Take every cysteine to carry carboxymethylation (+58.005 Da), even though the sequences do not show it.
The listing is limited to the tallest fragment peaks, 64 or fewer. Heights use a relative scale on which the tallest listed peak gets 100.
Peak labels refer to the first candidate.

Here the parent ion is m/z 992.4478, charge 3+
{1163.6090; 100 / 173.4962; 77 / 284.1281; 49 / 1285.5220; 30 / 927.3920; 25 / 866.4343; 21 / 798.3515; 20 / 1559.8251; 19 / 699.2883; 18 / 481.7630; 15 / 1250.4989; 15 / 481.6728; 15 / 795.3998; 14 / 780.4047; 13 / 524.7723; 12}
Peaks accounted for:
795.3998 → y7
866.4343 → y8
1163.6090 → y11
1559.8251 → y15
780.4047 → y15++
699.2883 → b6
798.3515 → b7
927.3920 → b8
1285.5220 → b11
524.7723 → y10-H2O++
284.1281 → int. PAD
Candidate: SHCIAEVENDEMPADLPSLAADFVESK
Reliability: 45%
Next best: SHCLAEVENDEMPADLPSLAADFVESK - 45%
The I/L forms fit the peaks equally well.

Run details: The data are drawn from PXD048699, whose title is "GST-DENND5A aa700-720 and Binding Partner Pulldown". Sampled organism(s): Rattus norvegicus. Peptides were generated by digestion with trypsin. The instrument in this experiment was Orbitrap Fusion.